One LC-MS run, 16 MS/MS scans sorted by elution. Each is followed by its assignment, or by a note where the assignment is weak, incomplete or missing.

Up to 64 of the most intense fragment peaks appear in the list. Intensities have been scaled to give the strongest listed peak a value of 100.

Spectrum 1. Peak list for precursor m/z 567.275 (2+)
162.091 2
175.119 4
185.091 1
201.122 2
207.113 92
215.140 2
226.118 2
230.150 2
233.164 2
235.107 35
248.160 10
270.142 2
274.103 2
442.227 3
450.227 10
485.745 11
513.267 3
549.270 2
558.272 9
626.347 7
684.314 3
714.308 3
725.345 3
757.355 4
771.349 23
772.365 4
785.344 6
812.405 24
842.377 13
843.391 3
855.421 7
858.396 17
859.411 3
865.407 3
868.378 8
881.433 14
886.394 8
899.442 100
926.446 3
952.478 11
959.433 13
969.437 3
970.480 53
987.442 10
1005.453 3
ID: no reliable match

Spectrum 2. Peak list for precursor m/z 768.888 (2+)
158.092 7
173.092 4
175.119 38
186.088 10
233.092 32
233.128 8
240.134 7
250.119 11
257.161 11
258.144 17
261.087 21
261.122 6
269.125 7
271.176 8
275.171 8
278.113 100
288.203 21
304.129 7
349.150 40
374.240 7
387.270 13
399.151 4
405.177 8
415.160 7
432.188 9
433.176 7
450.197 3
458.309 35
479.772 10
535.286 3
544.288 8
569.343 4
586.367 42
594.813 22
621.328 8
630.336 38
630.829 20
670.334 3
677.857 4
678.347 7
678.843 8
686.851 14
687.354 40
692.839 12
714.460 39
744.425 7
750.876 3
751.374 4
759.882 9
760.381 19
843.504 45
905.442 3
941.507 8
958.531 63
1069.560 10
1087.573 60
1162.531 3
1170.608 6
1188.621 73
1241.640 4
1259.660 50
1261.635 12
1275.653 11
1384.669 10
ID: YPSGSGKDIGAEVQK isolated at M+1, confident, 99%
PTMs: none
Intensity explained: 26%
Ion assignments:
275.171  y2
374.240  y3
744.425  y7
1188.621  y12
594.813  y12++
1275.653  y13
686.851  y14++
261.122  b2
405.177  b4
905.442  b9
1162.531  b12
257.161  y2-H2O
258.144  y2-NH3
1170.608  y12-H2O
677.857  y14-H2O++
678.347  y14-NH3++
233.128  a2
759.882  precursor-NH3++
678.843  y14-NH3++ iso1
687.354  y14++ iso1
760.381  precursor-NH3++ iso1

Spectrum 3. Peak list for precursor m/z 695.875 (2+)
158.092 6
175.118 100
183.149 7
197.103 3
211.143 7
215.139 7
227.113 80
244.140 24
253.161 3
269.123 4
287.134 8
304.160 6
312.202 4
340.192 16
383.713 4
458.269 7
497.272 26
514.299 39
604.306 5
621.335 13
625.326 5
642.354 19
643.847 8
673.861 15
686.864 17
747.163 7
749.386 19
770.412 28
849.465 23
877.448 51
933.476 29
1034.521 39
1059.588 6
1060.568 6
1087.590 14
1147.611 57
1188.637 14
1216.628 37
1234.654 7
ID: unidentified

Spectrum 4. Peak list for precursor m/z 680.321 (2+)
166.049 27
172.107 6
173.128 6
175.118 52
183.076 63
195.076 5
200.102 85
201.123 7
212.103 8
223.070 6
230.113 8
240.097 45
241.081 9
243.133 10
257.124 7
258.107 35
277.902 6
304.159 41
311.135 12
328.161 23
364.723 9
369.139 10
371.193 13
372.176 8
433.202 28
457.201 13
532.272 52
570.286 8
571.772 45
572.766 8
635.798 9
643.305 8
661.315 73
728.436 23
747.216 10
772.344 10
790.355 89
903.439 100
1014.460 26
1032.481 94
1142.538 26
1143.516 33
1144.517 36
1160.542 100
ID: AQQELEEAE(+14.02)E(+14.02)R, leaning, 75% or AQQELEE(+14.02)AE(+14.02)ER, doubtful, 10%
The site of the modification is ambiguous.
Ion assignments (top candidate):
175.118  y1
532.272  y4
661.315  y5
790.355  y6
903.439  y7
1032.481  y8
1160.542  y9
200.102  b2
328.161  b3
457.201  b4
570.286  b5
643.305  y5-H2O
772.344  y6-H2O
1142.538  y9-H2O
1143.516  y9-NH3
571.772  y9-H2O++
635.798  y10-H2O++
183.076  b2-NH3
311.135  b3-NH3
172.107  a2
230.113  internal QE-CO
240.097  internal QE-H2O
243.133  internal EL
257.124  internal QQ
258.107  internal QE
371.193  internal QEL
372.176  internal ELE
1144.517  y9-NH3 iso1

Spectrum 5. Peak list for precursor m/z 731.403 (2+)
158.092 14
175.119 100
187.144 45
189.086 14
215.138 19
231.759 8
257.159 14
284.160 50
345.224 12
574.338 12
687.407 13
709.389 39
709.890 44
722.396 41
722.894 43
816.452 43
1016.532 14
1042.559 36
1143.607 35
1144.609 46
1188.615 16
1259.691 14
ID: STITSREIQTAVR, fairly confident, 90%
PTMs: none
Intensity explained: 83%
Ion assignments:
175.119  y1
345.224  y3
687.407  y6
816.452  y7
189.086  b2
1016.532  b9
1188.615  b11
158.092  y1-NH3
257.159  y2-NH3
1042.559  y9-NH3
1143.607  y10-NH3
284.160  b3-H2O
722.396  precursor-H2O++
722.894  precursor-NH3++
187.144  internal TI-CO
215.138  internal TI
1144.609  y10-NH3 iso1

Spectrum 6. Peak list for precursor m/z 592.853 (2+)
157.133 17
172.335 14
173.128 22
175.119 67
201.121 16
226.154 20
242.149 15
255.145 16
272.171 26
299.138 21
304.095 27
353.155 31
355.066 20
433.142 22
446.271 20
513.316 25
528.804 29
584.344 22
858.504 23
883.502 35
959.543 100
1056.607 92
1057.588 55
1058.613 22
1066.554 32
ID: KPTGEILAISR, fairly confident, 85%
PTMs: none
Intensity explained: 52%
Ion assignments:
175.119  y1
446.271  y4
858.504  y8
959.543  y9
1056.607  y10
528.804  y10++
226.154  b2
584.344  precursor-NH3++
173.128  internal IS-CO
201.121  internal IS

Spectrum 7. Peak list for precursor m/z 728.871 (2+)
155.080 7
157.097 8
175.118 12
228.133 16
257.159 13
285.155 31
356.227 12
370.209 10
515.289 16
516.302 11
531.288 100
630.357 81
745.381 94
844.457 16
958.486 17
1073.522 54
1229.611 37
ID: AGVGVDNVDVP(+15.99)AATR, leaning, 70%
Ion assignments:
175.118  y1
531.288  y5
630.357  y6
745.381  y7
844.457  y8
958.486  y9
1073.522  y10
1229.611  y12
228.133  b3
285.155  b4
257.159  a4
157.097  internal GV

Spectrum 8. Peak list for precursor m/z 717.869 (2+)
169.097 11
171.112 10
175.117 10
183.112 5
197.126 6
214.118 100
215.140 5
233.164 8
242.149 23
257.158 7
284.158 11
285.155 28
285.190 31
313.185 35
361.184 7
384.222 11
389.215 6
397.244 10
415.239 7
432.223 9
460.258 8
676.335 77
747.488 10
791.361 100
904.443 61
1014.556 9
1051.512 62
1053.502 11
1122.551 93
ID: AAAVAFIN(+0.98)NTASQR, fairly confident, 95%
PTMs: deamidation on N8
Intensity explained: 80%
Ion assignments:
175.117  y1
676.335  y6
791.361  y7
904.443  y8
1051.512  y9
1122.551  y10
214.118  b3
313.185  b4
384.222  b5
285.190  a4
171.112  internal AV
242.149  internal AAV
389.215  internal AVAF

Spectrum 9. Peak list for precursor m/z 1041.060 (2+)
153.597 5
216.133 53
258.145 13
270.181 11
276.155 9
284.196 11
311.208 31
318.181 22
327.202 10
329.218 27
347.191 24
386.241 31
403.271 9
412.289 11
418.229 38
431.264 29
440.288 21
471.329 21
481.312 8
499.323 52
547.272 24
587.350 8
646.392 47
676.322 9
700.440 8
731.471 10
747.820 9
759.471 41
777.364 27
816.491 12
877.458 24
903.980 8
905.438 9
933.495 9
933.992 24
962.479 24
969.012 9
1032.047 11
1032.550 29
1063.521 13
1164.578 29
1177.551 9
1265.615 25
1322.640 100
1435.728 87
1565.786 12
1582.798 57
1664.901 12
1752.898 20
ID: unassigned

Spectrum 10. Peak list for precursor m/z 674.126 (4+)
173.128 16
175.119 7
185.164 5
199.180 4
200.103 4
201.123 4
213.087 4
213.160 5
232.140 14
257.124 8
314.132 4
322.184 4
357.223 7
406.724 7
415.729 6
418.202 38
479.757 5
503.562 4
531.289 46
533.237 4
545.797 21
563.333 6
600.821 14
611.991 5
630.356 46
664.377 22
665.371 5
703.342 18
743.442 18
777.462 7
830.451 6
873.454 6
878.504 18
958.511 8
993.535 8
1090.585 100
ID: TVRPFTQQYTLKN(+0.98)GKSVIVLGEGR isolated at M+1, fairly confident, 90%
PTMs: deamidation on N13
Intensity explained: 54%
Ion assignments:
175.119  y1
232.140  y2
418.202  y4
531.289  y5
630.356  y6
743.442  y7
664.377  y18+++
201.123  b2
357.223  b3
830.451  b7
415.729  b7++
958.511  b8
479.757  b8++
777.462  y15-H2O++
406.724  b7-H2O++
173.128  a2
185.164  internal VI-CO
213.160  internal VI
257.124  internal QQ

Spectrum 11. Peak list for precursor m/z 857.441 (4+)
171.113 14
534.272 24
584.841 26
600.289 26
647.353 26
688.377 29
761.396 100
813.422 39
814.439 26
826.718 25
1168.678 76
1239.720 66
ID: not identified

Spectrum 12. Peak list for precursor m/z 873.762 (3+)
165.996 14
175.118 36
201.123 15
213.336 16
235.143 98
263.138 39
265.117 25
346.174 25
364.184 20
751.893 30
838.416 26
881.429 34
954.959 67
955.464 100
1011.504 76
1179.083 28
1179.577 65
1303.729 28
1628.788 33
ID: no reliable match

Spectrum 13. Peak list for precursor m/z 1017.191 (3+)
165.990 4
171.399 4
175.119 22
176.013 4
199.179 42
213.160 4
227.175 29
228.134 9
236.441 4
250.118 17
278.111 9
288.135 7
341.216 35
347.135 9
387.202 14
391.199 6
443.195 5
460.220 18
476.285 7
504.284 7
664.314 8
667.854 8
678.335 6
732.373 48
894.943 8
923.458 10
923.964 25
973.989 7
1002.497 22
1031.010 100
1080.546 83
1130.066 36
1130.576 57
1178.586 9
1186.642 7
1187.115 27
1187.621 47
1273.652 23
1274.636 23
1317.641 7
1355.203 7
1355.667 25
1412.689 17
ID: LINYC(+57.02)LIVGGTGPLDEWGIAGARE(+57.02)VYR, tentative, 55% or LINYC(+57.02)LIVGGTGPLDE(+57.02)WGIAGAREVYR, doubtful, 10%
The site of the modification is ambiguous.
Ion assignments (top candidate):
175.119  y1
667.854  y11++
732.373  y12++
894.943  y15++
923.458  y16++
973.989  y17++
1002.497  y18++
1031.010  y19++
1080.546  y20++
1273.652  y23++
227.175  b2
341.216  b3
504.284  b4
664.314  b5
1186.642  b11-H2O
1187.621  b11-NH3
199.179  a2
476.285  a4
213.160  internal IV
228.134  internal IN
250.118  internal NY-CO
278.111  internal NY
391.199  internal INY

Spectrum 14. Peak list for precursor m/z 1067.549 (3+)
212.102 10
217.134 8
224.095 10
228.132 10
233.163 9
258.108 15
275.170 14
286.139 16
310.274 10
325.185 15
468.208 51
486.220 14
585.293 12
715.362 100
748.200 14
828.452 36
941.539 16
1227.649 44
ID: not identified

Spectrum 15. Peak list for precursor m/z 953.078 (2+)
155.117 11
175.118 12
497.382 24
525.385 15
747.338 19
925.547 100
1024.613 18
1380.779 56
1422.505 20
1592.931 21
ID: KIALVQDLVPVLE(+14.02)QVAR, doubtful, 35%
Ion assignments:
175.118  y1
925.547  y8
1024.613  y9
1380.779  y12
1592.931  y14

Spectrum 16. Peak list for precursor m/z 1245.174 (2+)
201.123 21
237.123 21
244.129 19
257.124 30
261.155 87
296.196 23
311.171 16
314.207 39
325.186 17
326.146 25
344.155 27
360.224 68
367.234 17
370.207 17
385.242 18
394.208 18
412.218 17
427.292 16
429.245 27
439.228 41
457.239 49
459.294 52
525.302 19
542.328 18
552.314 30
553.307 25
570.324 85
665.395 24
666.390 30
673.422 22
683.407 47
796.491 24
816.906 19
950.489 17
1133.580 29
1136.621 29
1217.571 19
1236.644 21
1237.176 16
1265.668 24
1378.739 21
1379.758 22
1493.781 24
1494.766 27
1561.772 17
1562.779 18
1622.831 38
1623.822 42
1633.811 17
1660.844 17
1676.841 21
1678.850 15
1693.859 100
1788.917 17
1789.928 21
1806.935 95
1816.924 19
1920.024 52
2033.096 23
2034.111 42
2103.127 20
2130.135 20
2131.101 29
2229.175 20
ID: no reliable match

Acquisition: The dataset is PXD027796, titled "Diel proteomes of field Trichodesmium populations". The sample: organism: Trichodesmium; material: colonies of mixed morphology; setting: open ocean surface, subtropical Atlantic; extract: SDS protein extract, tryptic digest. Protease: trypsin. Instrument for these spectra: Q Exactive HF.